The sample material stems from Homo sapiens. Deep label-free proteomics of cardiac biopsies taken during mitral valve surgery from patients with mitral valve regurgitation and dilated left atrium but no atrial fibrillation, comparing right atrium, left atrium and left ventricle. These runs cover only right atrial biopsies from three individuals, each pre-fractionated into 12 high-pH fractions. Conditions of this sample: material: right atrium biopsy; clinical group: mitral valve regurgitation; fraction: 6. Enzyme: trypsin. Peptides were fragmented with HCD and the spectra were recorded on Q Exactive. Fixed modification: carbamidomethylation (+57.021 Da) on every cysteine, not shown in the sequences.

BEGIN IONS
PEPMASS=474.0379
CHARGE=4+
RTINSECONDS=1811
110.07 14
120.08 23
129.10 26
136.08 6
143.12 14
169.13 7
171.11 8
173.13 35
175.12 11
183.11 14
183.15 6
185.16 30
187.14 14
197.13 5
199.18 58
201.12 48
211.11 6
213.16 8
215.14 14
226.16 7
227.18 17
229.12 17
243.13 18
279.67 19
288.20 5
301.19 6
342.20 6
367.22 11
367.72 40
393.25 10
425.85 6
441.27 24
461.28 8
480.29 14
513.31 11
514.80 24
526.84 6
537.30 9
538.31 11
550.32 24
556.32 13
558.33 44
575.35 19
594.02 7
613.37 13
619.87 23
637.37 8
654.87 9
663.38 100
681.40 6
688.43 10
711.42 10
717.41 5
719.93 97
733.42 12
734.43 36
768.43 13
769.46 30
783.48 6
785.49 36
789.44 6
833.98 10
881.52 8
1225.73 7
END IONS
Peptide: LLEVLSGERLPKPTKGR - 99%
Elemental formula: C84H149N25O24 | Precursor error: +0.9 ppm | Share of listed intensity explained: 52% | Backbone bonds with an ion: 11 of 16 | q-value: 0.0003 | Species: Homo sapiens | Precursor neutral mass: 1892.122 Da | Residues whose order the peaks leave open: G7-E8, R9-L10, P11-K12, T14-G16
Peaks accounted for: 175.12 y1+ | 185.16 internal VL-CO | 199.18 a2+ | 211.11 internal EV-H2O | 213.16 internal VL | 215.14 internal LE-CO | 226.16 internal PK | 227.18 b2+ | 229.12 internal EV | 243.13 internal LE | 279.67 y5++ | 342.20 internal LEV | 461.28 y4+ | 480.29 y13+++ | 513.31 y14+++ | 526.84 y9++ | 556.32 y15+++ | 558.33 y5+ | 594.02 y16+++ | 619.87 y11++ | 654.87 y12-NH3++ | 663.38 y12++ | 711.42 y13-NH3++ | 719.93 y13++ | 769.46 y14++ | 783.48 y7+ | 833.98 y15++ | 881.52 y16-H2O++
Another precursor seems to contribute: LSINTHPSQKPLSITVR [z=4] - 201.12 b2+ | 575.35 y5+ | 688.43 y6+ | 785.49 y7+ | 1225.73 y11+